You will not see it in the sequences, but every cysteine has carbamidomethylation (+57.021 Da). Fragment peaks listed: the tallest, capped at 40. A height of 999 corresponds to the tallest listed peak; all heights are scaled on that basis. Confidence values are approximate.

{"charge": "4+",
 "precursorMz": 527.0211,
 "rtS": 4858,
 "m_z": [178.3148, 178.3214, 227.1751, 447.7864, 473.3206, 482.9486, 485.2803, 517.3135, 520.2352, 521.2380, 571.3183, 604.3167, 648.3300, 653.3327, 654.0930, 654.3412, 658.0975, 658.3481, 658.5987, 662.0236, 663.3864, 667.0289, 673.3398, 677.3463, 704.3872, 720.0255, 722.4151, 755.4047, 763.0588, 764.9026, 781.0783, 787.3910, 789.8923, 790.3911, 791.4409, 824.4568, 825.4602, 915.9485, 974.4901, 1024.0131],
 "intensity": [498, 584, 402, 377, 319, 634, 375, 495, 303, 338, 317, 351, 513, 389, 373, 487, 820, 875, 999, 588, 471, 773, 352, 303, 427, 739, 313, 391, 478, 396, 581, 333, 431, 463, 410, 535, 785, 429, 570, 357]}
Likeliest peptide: AAVM(ox)DALTTHFRPEFINR
Conf.: possible, 60%
Alternatives: something unlisted (possible, 40%)
Neutral mass: 2104.055 Da
Interpreted peaks: 673.34 z17+++ | 521.24 c5 | 787.39 c14++ | 974.49 c17++

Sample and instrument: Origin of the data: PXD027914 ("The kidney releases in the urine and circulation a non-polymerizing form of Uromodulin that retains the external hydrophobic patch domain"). The study asks whether a non-polymerizing form of uromodulin that keeps the external hydrophobic patch (THP+EHP) exists in urine and serum. Uromodulin was immunoprecipitated from human urine (after removing polymerizing THP) or from serum and digested with trypsin or chymotrypsin to map its C terminus by LC-MS/MS with different fragmentation modes. Conditions of this sample: organism: Homo sapiens; method: Orbitrap Fusion Lumos, trypsin digest, EThcD. The proteins underwent trypsin digestion. MS2 fragmentation method: EThcD.